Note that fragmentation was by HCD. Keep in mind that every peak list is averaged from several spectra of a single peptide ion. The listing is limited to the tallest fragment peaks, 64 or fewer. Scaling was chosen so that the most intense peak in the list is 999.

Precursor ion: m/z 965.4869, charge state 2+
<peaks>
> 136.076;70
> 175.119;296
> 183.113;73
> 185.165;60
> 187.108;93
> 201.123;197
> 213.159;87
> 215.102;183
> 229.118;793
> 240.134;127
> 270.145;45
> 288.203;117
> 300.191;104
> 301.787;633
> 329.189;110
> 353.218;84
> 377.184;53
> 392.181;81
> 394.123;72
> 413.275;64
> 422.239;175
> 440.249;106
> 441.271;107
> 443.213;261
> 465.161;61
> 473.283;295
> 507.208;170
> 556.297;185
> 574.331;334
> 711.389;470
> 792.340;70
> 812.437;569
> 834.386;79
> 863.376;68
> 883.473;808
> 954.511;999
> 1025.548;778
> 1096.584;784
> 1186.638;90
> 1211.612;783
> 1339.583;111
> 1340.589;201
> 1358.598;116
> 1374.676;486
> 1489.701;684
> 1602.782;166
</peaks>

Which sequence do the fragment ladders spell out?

The precursor m/z of 965.4869 at charge 2+ translates to a neutral mass of 1928.959 Da.

y ions: C-terminus first, starting mass water plus a proton (19.018):
y1 175.119: +156.101 = R
y2 288.203: +113.084 = L/I
y4 473.283: +185.080 = a gap that fits A + N, or G + Q (order open)
y5 574.331: +101.048 = T
y6 711.389: +137.058 = H
y7 812.437: +101.048 = T
y8 883.473: +71.036 = A
y9 954.511: +71.038 = A
y10 1025.548: +71.037 = A
y11 1096.584: +71.036 = A
y12 1211.612: +115.028 = D
y13 1374.676: +163.064 = Y
y14 1489.701: +115.025 = D
y15 1602.782: +113.081 = L/I
From the last y ion to the intact peptide (MH+): 327.18 = a gap (residues unknown)

In the b series, reading runs from the N-terminus and begins at a proton (1.007):
b2 229.118: +228.111 = a gap that fits D + L/I, or E + V, or M + P (order open)
b4 441.271: +212.153 = a gap that fits L/I + V (order open)
b5 556.297: +115.026 = D
b7 834.386: +278.089 = a gap that fits D + Y, or F + M, or M + M(+15.99) (order open)

b 229.118 plus y 1602.782 differs from the neutral mass plus two protons by 99.07 = V

These steps get as far as [228.111 Da]VLDYDAAAATHT[185.080 Da]LR, leaving the gaps open. Each L may be isoleucine.

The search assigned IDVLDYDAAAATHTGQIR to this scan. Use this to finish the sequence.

228.111 = ID (calculated 228.111)
185.080 = GQ (calculated 185.080)
Calculated mass 1928.959 Da; observed 1928.959 Da.

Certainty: confident
Ions assigned: 175.12 y_1, 288.20 y_2, 473.28 y_4, 574.33 y_5, 711.39 y_6, 812.44 y_7, 883.47 y_8, 954.51 y_9, 1025.55 y_10, 1096.58 y_11, 1211.61 y_12, 1374.68 y_13, 1489.70 y_14, 1602.78 y_15, 229.12 b_2, 441.27 b_4, 556.30 b_5, 834.39 b_7, 201.12 a_2, 300.19 a_3, 413.28 a_4, 185.17 internal VL-CO, 187.11 internal DV-CO, 213.16 internal VL, 215.10 internal DV, 392.18 internal LDY, 394.12 internal DYD, 443.21 internal DVLD, 465.16 internal DYDA, 507.21 internal LDYD, 136.08 Imm-Y